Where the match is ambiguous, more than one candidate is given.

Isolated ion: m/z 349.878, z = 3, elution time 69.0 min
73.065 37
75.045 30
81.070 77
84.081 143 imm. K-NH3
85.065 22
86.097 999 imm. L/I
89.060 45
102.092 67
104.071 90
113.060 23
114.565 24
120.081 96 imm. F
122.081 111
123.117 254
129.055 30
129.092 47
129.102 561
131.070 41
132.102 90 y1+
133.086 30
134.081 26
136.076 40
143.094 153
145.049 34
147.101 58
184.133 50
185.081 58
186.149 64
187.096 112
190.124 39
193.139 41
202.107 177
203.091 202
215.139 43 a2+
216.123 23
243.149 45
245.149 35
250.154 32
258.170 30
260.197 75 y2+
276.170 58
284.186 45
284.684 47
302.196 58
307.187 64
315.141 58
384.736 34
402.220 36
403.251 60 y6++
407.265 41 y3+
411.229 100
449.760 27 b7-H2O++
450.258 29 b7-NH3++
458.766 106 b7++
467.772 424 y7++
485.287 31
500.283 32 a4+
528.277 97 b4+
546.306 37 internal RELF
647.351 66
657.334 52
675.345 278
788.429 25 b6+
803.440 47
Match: LERELFKL, probability 65%; else IERFEKIL, probability 35%
More than one peptide fits the precursor and some of the fragments.

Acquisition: This one is from Homo sapiens. Sample details: strain: HMy2.C1R transfected with HLA-B*40:02; material: B lymphoblastoid cells; extract: HLA class I-bound peptides (W6/32 immunoaffinity, acid elution). Enzyme field: none; sample not digested. Setup: Q Exactive, HCD.